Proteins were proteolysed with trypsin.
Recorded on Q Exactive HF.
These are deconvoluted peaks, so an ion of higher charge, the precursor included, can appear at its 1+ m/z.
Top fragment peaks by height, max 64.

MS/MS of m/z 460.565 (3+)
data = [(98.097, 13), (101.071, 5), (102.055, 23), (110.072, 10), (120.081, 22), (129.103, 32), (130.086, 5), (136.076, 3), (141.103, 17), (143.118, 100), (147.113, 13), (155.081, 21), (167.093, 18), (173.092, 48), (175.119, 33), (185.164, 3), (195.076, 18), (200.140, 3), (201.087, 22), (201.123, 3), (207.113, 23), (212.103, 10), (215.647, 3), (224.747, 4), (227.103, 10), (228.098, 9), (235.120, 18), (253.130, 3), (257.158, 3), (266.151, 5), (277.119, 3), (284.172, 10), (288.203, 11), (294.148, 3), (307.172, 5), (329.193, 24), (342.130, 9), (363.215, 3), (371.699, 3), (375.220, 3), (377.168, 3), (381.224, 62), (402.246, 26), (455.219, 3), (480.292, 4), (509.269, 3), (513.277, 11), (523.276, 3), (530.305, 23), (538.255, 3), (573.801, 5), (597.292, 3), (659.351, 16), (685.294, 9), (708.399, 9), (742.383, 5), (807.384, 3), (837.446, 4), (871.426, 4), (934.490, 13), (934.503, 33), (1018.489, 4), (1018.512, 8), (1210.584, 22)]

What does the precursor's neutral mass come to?
Using (m/z − 1.00728) × 3, the mass is 1378.673 Da.

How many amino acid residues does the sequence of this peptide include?
It has 13 residues.

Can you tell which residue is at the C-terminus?
Lysine, i.e. K.

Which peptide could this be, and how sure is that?
AEGSTPEDLVPHK
Estimated probability: 0.99

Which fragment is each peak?
381.22 -> y3, 173.09 -> a2, 934.50 -> y8, 129.10 -> y1-H2O, 102.06 -> imm. E, 201.09 -> b2, 147.11 -> y1, 284.17 -> y2, 110.07 -> imm. H, 342.13 -> PED internal, 708.40 -> y6, 1018.51 -> y9-NH3, 130.09 -> y1-NH3, 480.29 -> y4, 837.45 -> y7, 509.27 -> y9-H2O++, 363.22 -> y3-H2O

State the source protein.
Glucose-6-phosphate isomerase (VDGE_00775, A0A444RQC7), residues 497 to 509 (not unique: other genes encoding it, 1).

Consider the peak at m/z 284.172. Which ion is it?
It is y2 at m/z 284.172: the last 2 residues (HK), charge 1+.

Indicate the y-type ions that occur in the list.
y1, y2, y3, y4, y6, y7 and y8.